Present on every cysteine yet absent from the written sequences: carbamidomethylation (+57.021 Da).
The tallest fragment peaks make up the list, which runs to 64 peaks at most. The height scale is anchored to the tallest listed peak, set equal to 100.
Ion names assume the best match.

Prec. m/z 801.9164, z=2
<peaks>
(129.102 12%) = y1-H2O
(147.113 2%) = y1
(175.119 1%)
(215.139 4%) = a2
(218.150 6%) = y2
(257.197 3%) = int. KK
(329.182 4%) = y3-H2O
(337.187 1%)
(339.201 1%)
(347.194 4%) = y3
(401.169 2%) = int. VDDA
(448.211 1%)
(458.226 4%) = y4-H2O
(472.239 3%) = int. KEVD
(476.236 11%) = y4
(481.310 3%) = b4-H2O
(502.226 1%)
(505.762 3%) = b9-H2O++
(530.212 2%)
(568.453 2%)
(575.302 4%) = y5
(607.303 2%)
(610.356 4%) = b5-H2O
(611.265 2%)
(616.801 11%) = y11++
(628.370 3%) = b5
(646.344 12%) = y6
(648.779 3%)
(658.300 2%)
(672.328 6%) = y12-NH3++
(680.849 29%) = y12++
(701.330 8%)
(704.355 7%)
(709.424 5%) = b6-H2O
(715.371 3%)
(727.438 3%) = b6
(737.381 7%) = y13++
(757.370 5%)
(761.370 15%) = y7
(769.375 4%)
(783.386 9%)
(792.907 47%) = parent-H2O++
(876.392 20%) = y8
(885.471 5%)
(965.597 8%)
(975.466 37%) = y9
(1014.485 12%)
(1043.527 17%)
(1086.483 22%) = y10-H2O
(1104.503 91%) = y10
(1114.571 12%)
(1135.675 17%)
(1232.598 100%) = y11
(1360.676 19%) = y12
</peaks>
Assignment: EIKKEVDDAVEEAK
Match probability: 0.99
Mods: none
Calculated mass: 1601.8148 Da
Share of listed intensity explained: 80%
From protein: Pyruvate dehydrogenase E1 component subunit alpha (PPAR00522_LOCUS11481, A0A7S0UY10)
Residues: 343-356
Precursor neutral mass: 1601.818 Da
Residues the ladder does not order: none

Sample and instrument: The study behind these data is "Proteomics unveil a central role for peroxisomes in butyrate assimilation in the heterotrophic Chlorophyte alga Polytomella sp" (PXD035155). Sample: Polytomella sp. SAG 198.80. Digestion protease: trypsin. Source instrument: Q Exactive HF.